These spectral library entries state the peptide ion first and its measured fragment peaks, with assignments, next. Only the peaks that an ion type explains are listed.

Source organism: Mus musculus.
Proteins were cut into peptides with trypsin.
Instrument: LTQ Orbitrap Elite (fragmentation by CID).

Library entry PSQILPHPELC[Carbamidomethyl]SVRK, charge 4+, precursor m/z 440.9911
	peak 157.10 / 2 <a2>
	peak 185.09 / 3 <b2>
	peak 295.14 / 3 <b3-H2O>
	peak 313.15 / 3 <b3>
	peak 329.18 / 2 <int SQI>
	peak 330.18 / 5 <y8+++>
	peak 381.72 / 3 <y6++>
	peak 387.22 / 11 <b7++>
	peak 408.22 / 6 <y10+++>
	peak 426.23 / 8 <b4>
	peak 483.61 / 3 <y12+++>
	peak 489.31 / 12 <y4>
	peak 494.77 / 40 <y8++>
	peak 500.27 / 4 <b9++>
	peak 526.29 / 4 <y13+++>
	peak 539.31 / 17 <b5>
	peak 555.30 / 8 <y14+++>
	peak 556.81 / 3 <b10++>
	peak 563.30 / 5 <y9++>
	peak 611.82 / 30 <y10++>
	peak 636.36 / 100 <b6>
	peak 668.36 / 9 <y11++>
	peak 724.91 / 17 <y12++>
	peak 988.52 / 3 <y8>
Match confidence: 99%